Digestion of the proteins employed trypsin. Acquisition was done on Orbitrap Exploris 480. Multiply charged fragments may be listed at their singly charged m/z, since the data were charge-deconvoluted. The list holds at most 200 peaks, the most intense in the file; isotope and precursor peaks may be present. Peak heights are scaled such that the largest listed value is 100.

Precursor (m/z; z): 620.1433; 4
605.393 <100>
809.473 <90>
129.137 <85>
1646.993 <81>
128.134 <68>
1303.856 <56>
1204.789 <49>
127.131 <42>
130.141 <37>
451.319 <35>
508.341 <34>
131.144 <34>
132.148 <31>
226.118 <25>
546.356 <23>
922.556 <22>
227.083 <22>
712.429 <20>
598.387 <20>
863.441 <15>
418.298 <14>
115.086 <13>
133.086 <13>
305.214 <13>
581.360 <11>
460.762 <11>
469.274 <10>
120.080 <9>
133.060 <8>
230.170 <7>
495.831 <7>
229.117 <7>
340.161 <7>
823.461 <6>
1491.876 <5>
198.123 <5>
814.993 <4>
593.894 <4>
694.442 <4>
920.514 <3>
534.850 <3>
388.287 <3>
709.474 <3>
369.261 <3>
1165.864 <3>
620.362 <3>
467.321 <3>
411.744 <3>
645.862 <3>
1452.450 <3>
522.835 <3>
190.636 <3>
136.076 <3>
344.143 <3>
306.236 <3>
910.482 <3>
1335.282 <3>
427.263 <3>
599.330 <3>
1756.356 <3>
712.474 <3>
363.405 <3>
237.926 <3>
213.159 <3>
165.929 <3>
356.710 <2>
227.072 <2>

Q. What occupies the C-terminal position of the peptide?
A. Lysine, K.

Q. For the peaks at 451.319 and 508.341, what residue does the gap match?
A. The spacing of 57.022 matches glycine (G), whose residue mass is 57.021.

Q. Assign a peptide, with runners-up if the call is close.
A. [TMTpro]-K[TMTpro]PVGTLVLDDLLPGK[TMTpro] - 99%

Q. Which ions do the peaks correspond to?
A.
mz,ion
127.131,tag reporter
128.134,tag reporter
129.137,tag reporter
130.141,tag reporter
131.144,tag reporter
132.148,tag reporter
213.159,internal LV
229.117,internal LD
305.214,intact tag
344.143,internal LDD
369.261,b1++
451.319,y1+
467.321,b3++
495.831,b4++
508.341,y2+
546.356,b5++
593.894,b6-H2O++
605.393,y3+
814.993,b10-H2O++
1204.789,b6+
1303.856,b7+
1646.993,b10+